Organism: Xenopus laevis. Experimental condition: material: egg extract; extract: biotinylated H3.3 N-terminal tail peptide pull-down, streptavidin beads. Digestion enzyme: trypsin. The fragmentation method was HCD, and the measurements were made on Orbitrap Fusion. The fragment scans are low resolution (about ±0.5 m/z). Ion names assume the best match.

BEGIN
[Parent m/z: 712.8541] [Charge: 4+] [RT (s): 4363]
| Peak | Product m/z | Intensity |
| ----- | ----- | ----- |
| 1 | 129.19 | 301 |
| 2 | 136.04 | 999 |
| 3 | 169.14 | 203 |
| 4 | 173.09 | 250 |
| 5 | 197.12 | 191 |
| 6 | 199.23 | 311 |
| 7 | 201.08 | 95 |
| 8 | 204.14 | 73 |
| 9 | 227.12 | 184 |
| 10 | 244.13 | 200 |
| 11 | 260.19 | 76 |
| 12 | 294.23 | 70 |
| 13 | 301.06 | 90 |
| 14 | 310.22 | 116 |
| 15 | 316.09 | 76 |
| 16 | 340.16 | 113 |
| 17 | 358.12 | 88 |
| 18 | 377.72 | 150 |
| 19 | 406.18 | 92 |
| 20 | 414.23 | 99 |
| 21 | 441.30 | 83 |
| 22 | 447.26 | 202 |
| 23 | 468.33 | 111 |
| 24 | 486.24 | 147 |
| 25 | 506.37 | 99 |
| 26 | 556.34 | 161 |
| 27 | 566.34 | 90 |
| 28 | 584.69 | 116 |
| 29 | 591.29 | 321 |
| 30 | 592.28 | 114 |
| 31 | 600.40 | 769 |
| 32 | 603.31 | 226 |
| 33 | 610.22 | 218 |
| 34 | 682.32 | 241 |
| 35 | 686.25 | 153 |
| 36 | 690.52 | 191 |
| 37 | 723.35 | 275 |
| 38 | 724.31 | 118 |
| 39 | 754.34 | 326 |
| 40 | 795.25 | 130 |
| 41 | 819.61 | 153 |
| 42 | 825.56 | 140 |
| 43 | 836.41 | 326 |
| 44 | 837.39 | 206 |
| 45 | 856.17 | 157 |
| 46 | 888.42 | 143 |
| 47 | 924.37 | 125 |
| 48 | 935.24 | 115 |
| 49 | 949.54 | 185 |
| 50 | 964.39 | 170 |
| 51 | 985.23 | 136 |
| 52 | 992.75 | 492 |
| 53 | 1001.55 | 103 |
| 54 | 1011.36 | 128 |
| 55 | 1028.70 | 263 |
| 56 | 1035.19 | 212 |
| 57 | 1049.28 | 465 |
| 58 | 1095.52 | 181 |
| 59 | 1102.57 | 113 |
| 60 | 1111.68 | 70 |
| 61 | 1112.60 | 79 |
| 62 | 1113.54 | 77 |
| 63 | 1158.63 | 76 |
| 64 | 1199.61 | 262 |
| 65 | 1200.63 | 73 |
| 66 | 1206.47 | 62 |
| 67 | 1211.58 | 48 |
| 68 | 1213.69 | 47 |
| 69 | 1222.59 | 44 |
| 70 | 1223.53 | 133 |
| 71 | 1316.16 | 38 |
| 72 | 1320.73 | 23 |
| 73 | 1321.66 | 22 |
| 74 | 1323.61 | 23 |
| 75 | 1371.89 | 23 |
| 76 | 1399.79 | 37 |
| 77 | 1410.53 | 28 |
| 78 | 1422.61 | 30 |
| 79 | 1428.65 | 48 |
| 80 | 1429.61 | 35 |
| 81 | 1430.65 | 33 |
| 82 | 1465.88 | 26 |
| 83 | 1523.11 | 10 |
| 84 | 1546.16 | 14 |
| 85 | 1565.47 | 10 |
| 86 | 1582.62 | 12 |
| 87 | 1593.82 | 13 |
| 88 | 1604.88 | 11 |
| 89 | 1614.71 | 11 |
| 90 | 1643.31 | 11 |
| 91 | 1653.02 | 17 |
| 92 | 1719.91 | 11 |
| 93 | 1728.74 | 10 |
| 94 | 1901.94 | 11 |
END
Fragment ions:
310.22	y2 +YK
447.26	y3 +H
610.22	y4 +Y
723.35	y5 +L
836.41	y6 +I
949.54	y7 +I
1199.61	y9 +SY
600.40	y9²⁺
686.25	y11²⁺ +GD
1428.65	y12 +G
197.12	b2 +VP
825.56	b15²⁺
129.19	y1-H2O
1095.52	y8-NH3
1035.19	y17-H2O²⁺
1211.58	y20-H2O²⁺
964.39	b9-H2O
169.14	a2
136.04	immonium Y
724.31	y5+i
837.39	y6+i
1200.63	y9+i
1429.61	y12+i
Top hit: VPVLESHYGQFYGGDSYIILYHYK
Est. probability: 90%
Other possibilities: n/a
Modifications: none
Chemical formula: C137H190N30O37
Precursor mass error: -1.2 ppm
Intensity explained: 41%
Cleavages seen: 10 of 23
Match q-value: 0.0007
Measured neutral mass: 2847.387 Da
Order not fixed by the main ion series: V1-P2, V3-Y12, G14-D15, S16-Y17, Y23-K24